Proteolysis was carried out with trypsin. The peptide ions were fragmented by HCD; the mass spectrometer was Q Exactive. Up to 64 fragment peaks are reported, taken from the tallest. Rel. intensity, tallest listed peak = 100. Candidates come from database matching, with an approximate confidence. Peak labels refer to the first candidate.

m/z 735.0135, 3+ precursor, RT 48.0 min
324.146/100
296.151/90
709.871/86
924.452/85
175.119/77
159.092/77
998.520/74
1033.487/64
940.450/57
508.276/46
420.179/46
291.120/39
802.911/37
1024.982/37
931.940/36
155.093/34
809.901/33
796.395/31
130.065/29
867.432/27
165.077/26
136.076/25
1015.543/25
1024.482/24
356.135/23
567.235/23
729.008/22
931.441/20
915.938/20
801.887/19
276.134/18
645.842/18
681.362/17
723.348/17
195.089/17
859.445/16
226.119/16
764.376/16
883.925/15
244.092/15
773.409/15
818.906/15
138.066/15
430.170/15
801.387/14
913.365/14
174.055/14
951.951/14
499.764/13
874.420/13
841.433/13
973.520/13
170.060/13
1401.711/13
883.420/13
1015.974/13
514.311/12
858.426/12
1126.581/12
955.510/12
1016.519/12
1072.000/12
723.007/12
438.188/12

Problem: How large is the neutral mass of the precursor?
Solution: Neutral mass = 3 × (m/z − 1.00728) = 2202.019 Da.

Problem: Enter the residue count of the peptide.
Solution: Residue count: 17.

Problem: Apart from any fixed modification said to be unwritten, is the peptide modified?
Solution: Yes, report dioxidation on W5.

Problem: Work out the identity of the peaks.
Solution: y1 +R 175.119; y8 1015.543; y8^2 508.276; y10^2 +FQ 645.842; y11^2 +A 681.362; y12^2 +G 709.871; y13^2 +W(diox) 818.906; y14^2 +E 883.420; y15^2 +N 940.450; y16^2 +W 1033.487; b2 +HW 324.146; b3 +N 438.188; b4 +E 567.235; b7 +W(diox)GA 913.365; y4-17 514.311; y6-17 773.409; y8-17 998.520; y8-17^2 499.764; y9-17 1126.581; y12-17 1401.711; y13-18^2 809.901; y14-18^2 874.420; y15-18^2 931.441; y15-17^2 931.940; y16-18^2 1024.482; y16-17^2 1024.982; b3-18 420.179; a2 296.151; p-18^3 729.008; internal QP 226.119; internal NE 244.092; internal FQ 276.134; internal WNE 430.170; imm(W) 159.092; y14^2 iso1 883.925

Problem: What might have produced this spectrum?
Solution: HWNEW(diox)GAFQPQMQSLRR, 0.90

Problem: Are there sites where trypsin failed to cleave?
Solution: 1 missed, following R16.

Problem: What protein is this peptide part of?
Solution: Beta-crystallin B1 (CRYBB1, P53674), residues 215 to 231.

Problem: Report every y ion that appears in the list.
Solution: y1, y8, y10, y11, y12, y13, y14, y15 and y16.

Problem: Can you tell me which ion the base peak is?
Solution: m/z 324.146 represents b2, namely the first 2 residues (HW), charge 1+.